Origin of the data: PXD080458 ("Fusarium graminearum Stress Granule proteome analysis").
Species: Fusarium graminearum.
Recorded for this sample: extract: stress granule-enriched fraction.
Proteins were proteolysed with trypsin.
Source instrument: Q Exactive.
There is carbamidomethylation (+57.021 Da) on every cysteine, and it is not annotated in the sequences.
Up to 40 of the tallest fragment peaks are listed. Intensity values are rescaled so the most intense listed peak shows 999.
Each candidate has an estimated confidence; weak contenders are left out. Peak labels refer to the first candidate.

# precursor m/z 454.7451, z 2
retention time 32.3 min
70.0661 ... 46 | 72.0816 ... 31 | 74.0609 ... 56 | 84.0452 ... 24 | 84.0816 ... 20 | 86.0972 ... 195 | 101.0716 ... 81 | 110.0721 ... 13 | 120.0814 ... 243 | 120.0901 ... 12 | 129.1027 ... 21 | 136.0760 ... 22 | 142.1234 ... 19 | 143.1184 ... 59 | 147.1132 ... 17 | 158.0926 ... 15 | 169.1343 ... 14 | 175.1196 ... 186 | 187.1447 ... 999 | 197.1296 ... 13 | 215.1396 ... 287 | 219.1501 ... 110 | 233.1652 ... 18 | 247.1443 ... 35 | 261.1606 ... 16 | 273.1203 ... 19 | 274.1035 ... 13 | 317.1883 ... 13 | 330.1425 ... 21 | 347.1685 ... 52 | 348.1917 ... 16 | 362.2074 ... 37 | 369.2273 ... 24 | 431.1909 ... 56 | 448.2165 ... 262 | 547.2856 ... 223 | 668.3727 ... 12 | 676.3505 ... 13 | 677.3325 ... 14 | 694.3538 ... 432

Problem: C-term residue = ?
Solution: That is arginine (R).

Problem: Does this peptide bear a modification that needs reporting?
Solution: No, none to report.

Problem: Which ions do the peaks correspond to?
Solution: 175.1196 (y1 +R); 347.1685 (y3 +GD); 448.2165 (y4 +T); 547.2856 (y5 +V); 694.3538 (y6 +F); 215.1396 (b2 +TL); 362.2074 (b3 +F); 158.0926 (y1-NH3); 273.1203 (y2-NH3); 330.1425 (y3-NH3); 431.1909 (y4-NH3); 677.3325 (y6-NH3); 197.1296 (b2-H2O); 74.0609 (a1); 187.1447 (a2); 219.1501 (FV-CO internal); 233.1652 (LF-CO internal); 247.1443 (FV internal); 261.1606 (LF internal); 274.1035 (TGD internal); 348.1917 (FVT internal); 72.0816 (immonium V); 86.0972 (immonium L/I); 120.0814 (immonium F)

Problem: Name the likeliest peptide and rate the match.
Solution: TLFVTGDR
Chance of being right: 0.99
Other candidates: none close